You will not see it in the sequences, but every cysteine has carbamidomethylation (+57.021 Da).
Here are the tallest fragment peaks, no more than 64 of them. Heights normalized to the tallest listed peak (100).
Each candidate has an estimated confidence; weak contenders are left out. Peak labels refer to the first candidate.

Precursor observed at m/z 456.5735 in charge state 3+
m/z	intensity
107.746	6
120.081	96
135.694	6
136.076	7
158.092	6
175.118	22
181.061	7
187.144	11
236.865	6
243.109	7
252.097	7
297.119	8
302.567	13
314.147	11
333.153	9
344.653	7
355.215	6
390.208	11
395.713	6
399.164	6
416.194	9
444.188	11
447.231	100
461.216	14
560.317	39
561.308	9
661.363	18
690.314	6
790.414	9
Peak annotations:
ion	m/z
y_1 +R	175.12
y_3 +SQ	390.21
y_4 +G	447.23
y_5 +I	560.32
y_6 +T	661.36
b_2 +QN	243.11
b_3 +A	314.15
b_4 +F	461.22
y_1-NH3	158.09
y_7-H2O	790.41
y_7-H2O(2+)	395.71
b_3-NH3	297.12
b_4-NH3	444.19
b_6-NH3	690.31
int. NAF	333.15
imm F	120.08
Match: QNAFVFTIGSQR
Estimated probability: 99%
Molecular formula: C61H94N18O18; Calculated mass: 1366.6993 Da; Precursor mass error: -0.5 ppm; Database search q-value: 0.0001; Protein match: Catalase (ASPBRDRAFT_35995, A0A1L9UYS1); Residues: 569-580; Precursor neutral mass: 1366.699 Da; Stretches of unproven order: Q1-N2, V5-F6, S10-Q11

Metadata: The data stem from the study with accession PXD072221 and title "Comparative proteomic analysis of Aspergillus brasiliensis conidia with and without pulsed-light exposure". The sample comes from Aspergillus brasiliensis CBS 101740. Sample details: strain: CBS 101740; material: conidia; treatment: untreated control; dose: 0 J/cm2. The digesting enzyme was trypsin. The experiment used Q Exactive HF as its mass spectrometer.